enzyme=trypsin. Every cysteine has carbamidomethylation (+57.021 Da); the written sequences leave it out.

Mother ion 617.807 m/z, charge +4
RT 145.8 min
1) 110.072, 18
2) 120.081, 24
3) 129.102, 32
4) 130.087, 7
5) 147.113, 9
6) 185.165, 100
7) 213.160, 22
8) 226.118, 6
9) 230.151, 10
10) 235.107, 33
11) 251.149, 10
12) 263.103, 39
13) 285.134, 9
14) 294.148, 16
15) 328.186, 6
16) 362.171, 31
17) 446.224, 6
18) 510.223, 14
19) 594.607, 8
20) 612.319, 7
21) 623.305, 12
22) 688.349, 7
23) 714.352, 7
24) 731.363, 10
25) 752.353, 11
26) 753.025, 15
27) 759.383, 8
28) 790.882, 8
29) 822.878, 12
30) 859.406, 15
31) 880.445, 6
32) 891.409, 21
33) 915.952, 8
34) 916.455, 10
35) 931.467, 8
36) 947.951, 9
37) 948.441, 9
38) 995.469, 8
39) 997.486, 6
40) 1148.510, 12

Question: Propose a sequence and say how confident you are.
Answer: LVDFVIHFMEEIDKEISEM[+15.9949]K
Assignment confidence: secure
Close rivals: none close

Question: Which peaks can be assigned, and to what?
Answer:
mz,ion
110.072,H immonium
120.081,F immonium
129.102,y1-H2O
130.087,y1-NH3
147.113,y1
185.165,a2
213.160,b2
230.151,y2-CH4SO
235.107,internal DF-CO
251.149,internal IH
263.103,internal DF
285.134,internal HF
294.148,y2
328.186,b3
362.171,internal VDF
446.224,y4-CH4SO
510.223,y4
594.607,y14^3
623.305,y5
688.349,y6-CH4SO
714.352,y17^3
752.353,y6
790.882,y13-CH4SO^2
822.878,y13^2
859.406,y14-CH4SO^2
880.445,y7
891.409,y14^2
915.952,y15-CH4SO^2
916.455,y15-CH4SO^2 iso1
931.467,y8-CH4SO
947.951,y15^2
995.469,y8
997.486,y16^2